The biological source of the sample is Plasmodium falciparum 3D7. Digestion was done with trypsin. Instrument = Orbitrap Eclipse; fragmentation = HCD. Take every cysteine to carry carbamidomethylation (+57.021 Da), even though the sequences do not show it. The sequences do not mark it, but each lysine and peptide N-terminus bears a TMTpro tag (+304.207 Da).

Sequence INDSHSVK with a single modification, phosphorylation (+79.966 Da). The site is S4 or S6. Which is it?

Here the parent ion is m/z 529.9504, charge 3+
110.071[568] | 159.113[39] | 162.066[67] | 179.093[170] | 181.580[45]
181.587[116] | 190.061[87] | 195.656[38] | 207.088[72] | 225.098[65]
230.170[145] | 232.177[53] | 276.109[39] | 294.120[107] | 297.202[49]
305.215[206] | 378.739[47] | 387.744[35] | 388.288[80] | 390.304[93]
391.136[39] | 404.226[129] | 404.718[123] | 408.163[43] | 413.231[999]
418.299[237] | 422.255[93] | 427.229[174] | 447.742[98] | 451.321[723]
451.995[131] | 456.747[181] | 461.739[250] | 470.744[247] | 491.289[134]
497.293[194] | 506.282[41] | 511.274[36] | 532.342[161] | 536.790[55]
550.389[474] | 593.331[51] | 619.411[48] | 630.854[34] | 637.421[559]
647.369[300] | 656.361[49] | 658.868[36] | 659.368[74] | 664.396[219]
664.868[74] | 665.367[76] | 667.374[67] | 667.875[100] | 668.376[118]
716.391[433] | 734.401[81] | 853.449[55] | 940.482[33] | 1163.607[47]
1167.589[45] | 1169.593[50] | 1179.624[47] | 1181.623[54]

The evidence from y4(2+) at 387.744 and y3 at 637.421 fits S4 and not S6. INDS[Phospho]HSVK, modified at S4.

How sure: confident, 98%
Peak identities:
451.321 → y1 +K
550.389 → y2 +V
637.421 → y3 +S
387.744 → y4(2+) +H
418.299 → b1 +I
532.342 → b2 +N
647.369 → b3 +D
619.411 → y3-H2O
378.739 → y4-H2O(2+)
422.255 → y5-H3PO4(2+)
536.790 → y7-H3PO4(2+)
716.391 → b4-H3PO4
853.449 → b5-H3PO4
427.229 → b5-H3PO4(2+)
940.482 → b6-H3PO4
470.744 → b6-H3PO4(2+)
390.304 → a1
497.293 → p-H3PO4(3+)
207.088 → int. HS-H2O
225.098 → int. HS
110.071 → immonium H
305.215 → whole tag